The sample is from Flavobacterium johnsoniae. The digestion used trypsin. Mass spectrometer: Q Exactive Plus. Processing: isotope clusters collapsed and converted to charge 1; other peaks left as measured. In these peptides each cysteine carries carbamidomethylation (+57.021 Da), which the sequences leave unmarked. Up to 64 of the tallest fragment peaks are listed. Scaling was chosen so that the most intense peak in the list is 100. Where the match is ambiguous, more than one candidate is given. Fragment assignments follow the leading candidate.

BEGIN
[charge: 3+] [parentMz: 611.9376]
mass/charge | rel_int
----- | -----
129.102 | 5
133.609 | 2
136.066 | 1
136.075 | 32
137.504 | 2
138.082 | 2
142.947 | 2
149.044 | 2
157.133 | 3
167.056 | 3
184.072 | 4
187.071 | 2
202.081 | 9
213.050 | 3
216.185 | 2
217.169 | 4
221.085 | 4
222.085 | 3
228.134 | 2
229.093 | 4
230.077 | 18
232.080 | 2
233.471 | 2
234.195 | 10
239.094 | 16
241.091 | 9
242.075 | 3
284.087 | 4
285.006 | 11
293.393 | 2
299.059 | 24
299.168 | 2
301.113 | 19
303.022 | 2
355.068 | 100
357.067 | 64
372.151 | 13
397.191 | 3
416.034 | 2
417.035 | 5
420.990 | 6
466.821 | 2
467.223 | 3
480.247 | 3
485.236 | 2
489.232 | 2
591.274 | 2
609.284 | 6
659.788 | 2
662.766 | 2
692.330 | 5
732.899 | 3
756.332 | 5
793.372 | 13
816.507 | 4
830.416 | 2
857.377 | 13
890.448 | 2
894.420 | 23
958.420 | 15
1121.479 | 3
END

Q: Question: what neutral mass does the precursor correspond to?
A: A neutral mass of 1832.791 Da follows from (m/z − 1.00728) × 3.

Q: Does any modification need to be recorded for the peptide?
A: Yes, record oxidation on M11 and oxidation on M14.

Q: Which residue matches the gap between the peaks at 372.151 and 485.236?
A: They sit 113.085 apart, and that matches leucine or isoleucine (L/I) (residue mass 113.084).

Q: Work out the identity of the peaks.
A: y(4) = 480.247 | y(5) = 609.284 | y(6) = 756.332 | y(7) = 857.377 | y(8) = 958.420 | y(9) = 1121.479 | b(2) = 230.077 | b(3) = 301.113 | b(4) = 372.151 | b(5) = 485.236 | y(1)-H2O = 129.102 | y(5)-H2O = 591.274 | y(6)-CH4SO = 692.330 | y(7)-CH4SO = 793.372 | y(8)-CH4SO = 894.420 | b(2)-NH3 = 213.050 | b(3)-NH3 = 284.087 | b(5)-H2O = 467.223 | a(2) = 202.081 | int AIN = 299.168 | Y immonium = 136.075

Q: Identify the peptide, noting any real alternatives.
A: NDAAINNYTTM[Oxidation]ESM[Oxidation]VK
Reliability: 99%

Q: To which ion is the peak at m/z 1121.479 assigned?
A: The peak at m/z 1121.479 belongs to y(9), i.e. the last 9 residues (YTTMESMVK), charge 1+.